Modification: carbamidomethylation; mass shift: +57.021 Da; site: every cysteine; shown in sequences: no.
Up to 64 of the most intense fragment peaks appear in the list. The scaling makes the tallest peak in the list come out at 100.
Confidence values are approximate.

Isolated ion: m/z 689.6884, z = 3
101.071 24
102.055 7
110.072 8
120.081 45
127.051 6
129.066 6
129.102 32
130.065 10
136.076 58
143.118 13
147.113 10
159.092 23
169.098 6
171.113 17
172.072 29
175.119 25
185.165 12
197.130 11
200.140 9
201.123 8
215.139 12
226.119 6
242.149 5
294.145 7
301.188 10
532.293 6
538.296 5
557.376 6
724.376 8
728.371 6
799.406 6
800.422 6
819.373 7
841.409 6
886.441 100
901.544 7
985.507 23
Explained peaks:
m/z 886.441: y7
m/z 136.076: immonium Y
m/z 172.072: b2
m/z 175.119: y1
m/z 101.071: immonium Q
m/z 985.507: y8
m/z 171.113: internal VA
m/z 143.118: internal VA-CO
m/z 102.055: immonium E
m/z 799.406: y6
m/z 728.371: y5
m/z 841.409: b8
m/z 242.149: internal QL
Hits: {"GNVAEQLEQLVSANYYLR": 0.90}
Mods: none
Formula: C91H143N25O30
Monoisotopic mass: 2066.0433 Da
Matched intensity: 55%
Bond coverage: 7 of 17
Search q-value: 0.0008
Organism: Trypanosoma brucei
Order not shown by the fragments: G1-N2, V3-E8, Q9-L10, N14-L17

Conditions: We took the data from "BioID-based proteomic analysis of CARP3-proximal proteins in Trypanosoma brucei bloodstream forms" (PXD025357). Origin (species): Trypanosoma brucei. For digestion, trypsin was used. Instrument | Q Exactive. The software merged each recognised isotope cluster into one peak at charge 1.